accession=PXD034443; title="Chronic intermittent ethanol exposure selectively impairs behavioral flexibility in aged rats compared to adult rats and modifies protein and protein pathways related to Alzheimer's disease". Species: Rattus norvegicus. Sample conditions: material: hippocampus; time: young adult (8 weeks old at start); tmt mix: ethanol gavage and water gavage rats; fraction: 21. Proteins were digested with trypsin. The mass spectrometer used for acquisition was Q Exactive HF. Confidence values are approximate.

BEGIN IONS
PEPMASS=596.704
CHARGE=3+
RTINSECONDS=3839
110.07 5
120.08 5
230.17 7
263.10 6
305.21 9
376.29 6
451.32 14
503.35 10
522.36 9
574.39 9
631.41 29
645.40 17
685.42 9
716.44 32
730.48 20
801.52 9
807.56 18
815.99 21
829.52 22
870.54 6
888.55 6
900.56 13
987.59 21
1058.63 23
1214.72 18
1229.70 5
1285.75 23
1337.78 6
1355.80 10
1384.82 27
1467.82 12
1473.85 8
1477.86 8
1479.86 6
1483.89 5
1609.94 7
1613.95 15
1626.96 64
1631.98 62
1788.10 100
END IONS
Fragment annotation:
451.32,y1
645.40,y2
716.44,y3
829.52,y4
900.56,y5
987.59,y6
1058.63,y7
1214.72,y9
1285.75,y10
1384.82,y11
503.35,b2
574.39,b3
631.41,b4
730.48,b5
801.52,b6
888.55,b7
1337.78,b11
870.54,b7-H2O
376.29,a1
1788.10,precursor
110.07,imm(H)
305.21,cleaved tag
Call: [TMTpro]-VVAGVASALAH[Carbamidomethyl]K[TMTpro] [strong, 90%]
Modifications: a TMTpro tag on the N-terminus, carbamidomethylation on H11 and a TMTpro tag on K12; Molecular formula: C68[13C]14H140N18[15N]4O21; Bond coverage: 11 of 11; Precursor neutral mass: 1787.090 Da; Order not fixed by the main ion series: none